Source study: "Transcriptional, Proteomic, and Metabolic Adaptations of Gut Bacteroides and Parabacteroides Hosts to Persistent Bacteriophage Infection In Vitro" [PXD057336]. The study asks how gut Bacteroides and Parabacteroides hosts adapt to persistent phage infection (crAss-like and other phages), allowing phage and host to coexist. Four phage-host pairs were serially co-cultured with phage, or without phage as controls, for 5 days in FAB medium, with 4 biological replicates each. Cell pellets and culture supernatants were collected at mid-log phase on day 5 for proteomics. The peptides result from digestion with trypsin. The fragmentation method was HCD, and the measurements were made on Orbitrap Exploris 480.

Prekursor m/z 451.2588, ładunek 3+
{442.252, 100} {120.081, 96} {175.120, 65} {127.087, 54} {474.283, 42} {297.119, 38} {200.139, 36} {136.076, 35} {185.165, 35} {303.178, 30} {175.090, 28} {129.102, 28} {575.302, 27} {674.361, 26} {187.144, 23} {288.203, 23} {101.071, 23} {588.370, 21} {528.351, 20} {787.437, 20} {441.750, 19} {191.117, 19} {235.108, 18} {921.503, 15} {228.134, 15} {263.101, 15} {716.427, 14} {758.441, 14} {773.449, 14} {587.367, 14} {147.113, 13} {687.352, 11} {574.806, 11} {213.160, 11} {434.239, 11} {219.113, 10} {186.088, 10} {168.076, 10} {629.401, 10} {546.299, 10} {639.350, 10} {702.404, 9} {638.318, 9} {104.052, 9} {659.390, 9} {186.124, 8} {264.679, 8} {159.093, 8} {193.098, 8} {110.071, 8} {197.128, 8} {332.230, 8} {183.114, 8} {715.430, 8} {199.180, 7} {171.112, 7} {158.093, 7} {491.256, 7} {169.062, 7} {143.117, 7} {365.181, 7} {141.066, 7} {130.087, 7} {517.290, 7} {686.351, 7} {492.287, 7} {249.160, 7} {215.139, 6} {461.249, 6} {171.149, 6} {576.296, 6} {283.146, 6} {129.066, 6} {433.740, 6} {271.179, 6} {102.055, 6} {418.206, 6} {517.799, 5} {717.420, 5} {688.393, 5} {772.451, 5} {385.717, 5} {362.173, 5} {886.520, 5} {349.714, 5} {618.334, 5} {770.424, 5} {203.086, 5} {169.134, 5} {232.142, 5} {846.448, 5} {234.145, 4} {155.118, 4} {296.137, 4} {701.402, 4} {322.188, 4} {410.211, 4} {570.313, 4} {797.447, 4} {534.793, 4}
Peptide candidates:
1) IVAFYETPVGKK 0.99
PTMs: none
Molecular formula: C65H102N14O17
Error: -0.1 ppm
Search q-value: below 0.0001
Observed mass: 1350.755 Da
Fragment annotation: 102.06 imm. E | 120.08 imm. F | 129.10 y1-H2O | 130.09 y1-NH3 | 136.08 imm. Y | 147.11 y1 | 185.17 a2 | 213.16 b2 | 264.68 y5^2 | 332.23 y3 | 528.35 y5 | 534.79 y9^2 | 570.31 y10^2 | 629.40 y6 | 758.44 y7 | 921.50 y8
Probably co-isolated: QGQIWIR, charge 2, m/z 450.76; its peaks: 175.12 y1 | 186.09 b2 | 288.20 y2 | 474.28 y3 | 587.37 y4 | 715.43 y5 | 772.45 y6